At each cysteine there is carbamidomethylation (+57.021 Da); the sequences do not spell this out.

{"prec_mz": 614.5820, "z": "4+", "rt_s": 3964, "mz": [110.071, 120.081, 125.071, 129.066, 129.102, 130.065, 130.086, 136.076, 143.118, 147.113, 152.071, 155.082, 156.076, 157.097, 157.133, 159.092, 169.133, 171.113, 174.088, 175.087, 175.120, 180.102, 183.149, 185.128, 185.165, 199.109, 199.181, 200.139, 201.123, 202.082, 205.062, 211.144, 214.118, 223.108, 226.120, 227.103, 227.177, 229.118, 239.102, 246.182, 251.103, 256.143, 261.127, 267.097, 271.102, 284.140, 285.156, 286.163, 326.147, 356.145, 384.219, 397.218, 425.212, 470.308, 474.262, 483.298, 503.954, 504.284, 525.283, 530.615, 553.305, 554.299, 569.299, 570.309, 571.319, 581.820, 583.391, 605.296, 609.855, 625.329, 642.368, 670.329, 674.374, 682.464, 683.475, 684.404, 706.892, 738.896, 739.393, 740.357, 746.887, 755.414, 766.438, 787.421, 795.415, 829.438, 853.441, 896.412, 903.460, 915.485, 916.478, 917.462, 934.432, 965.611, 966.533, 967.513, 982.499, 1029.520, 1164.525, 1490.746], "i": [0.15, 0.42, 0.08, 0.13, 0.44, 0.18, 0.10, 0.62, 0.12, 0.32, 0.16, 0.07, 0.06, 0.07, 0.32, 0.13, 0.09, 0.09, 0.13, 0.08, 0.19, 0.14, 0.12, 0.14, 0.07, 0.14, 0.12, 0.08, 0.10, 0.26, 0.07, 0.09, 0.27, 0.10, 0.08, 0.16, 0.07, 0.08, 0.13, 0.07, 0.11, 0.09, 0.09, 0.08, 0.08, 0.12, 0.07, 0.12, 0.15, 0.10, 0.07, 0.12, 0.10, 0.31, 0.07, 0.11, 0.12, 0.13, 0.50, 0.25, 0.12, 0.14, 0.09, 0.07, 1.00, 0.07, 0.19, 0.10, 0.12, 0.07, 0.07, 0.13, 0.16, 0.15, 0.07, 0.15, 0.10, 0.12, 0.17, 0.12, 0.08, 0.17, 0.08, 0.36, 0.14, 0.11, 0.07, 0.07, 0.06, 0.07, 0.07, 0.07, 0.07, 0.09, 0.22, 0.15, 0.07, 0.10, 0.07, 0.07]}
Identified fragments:
175.120: y1
470.308: y4
583.391: y5
682.464: y6
965.611: y8
214.118: b2
384.219: b4
483.298: b5
1490.746: b14
136.076: imm(Y)
159.092: imm(W)
Match: VNLGVGAYRTDESQPWVLPVVR - 90%
PTMs: none
Formula: C111H175N31O32
Calculated monoisotopic mass: 2454.3019 Da
Precursor error: -1.2 ppm
Intensity explained: 15%
Backbone bonds with an ion: 8 of 21
Observed mass: 2454.299 Da

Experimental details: The study's record names Homo sapiens and Mus musculus. Sample details: strain: C57BL/6; material: cerebellum; genotype: wild type; extract: whole tissue lysate (8 M urea); method: Orbitrap Exploris 480. The protease used was trypsin. Fragmented using HCD.